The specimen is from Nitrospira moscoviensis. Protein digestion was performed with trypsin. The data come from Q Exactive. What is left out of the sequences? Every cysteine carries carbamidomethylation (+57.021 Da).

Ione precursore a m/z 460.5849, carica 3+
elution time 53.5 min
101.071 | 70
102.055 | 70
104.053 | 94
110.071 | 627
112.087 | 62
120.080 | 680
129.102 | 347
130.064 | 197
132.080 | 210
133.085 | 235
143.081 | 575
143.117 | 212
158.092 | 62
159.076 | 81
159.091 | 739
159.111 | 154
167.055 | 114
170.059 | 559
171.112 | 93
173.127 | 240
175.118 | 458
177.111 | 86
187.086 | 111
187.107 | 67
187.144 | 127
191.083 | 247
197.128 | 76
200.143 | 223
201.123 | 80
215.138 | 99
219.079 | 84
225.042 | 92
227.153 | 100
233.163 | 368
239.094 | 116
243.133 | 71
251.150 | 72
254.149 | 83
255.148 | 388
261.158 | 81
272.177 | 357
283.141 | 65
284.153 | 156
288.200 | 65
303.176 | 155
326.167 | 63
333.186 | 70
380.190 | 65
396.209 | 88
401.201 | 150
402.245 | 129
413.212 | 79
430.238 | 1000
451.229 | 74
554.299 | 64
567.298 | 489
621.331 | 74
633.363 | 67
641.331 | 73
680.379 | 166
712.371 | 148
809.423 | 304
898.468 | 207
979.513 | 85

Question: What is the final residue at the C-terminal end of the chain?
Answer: Arginine, R.

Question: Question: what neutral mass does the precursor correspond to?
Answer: It comes to 1378.733 Da, via (m/z − 1.00728) × 3.

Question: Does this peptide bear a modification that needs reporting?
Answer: No modification to report.

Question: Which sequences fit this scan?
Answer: WLTGIEIHPSAR (99%)

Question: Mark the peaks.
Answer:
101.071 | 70 ?
102.055 | 70 Imm-E
104.053 | 94 ?
110.071 | 627 Imm-H
112.087 | 62 Imm-R-NH3
120.080 | 680 ?
129.102 | 347 ?
130.064 | 197 ?
132.080 | 210 ?
133.085 | 235 ?
143.081 | 575 ?
143.117 | 212 ?
158.092 | 62 y1-NH3
159.076 | 81 ?
159.091 | 739 Imm-W
159.111 | 154 ?
167.055 | 114 ?
170.059 | 559 ?
171.112 | 93 ?
173.127 | 240 ?
175.118 | 458 y1
177.111 | 86 ?
187.086 | 111 ?
187.107 | 67 ?
187.144 | 127 ?
191.083 | 247 ?
197.128 | 76 ?
200.143 | 223 ?
201.123 | 80 ?
215.138 | 99 ?
219.079 | 84 ?
225.042 | 92 ?
227.153 | 100 ?
233.163 | 368 ?
239.094 | 116 ?
243.133 | 71 ?
251.150 | 72 ?
254.149 | 83 ?
255.148 | 388 ?
261.158 | 81 ?
272.177 | 357 a2
283.141 | 65 ?
284.153 | 156 y5++
288.200 | 65 ?
303.176 | 155 ?
326.167 | 63 ?
333.186 | 70 y3
380.190 | 65 internal EIH
396.209 | 88 y7-H2O++
401.201 | 150 internal TGIE
402.245 | 129 ?
413.212 | 79 y4-NH3
430.238 | 1000 y4
451.229 | 74 ?
554.299 | 64 ?
567.298 | 489 y5
621.331 | 74 ?
633.363 | 67 ?
641.331 | 73 ?
680.379 | 166 y6
712.371 | 148 ?
809.423 | 304 y7
898.468 | 207 ?
979.513 | 85 ?

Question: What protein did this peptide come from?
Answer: Serine acetyltransferase (cysE, A0A0K2GG70), residues 62 to 73.

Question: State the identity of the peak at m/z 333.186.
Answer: What appears at m/z 333.186 is y3, namely the last 3 residues (SAR), charge 1+.

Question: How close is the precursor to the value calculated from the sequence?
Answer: The error is -2.1 ppm, given a calculated m/z of 460.5859.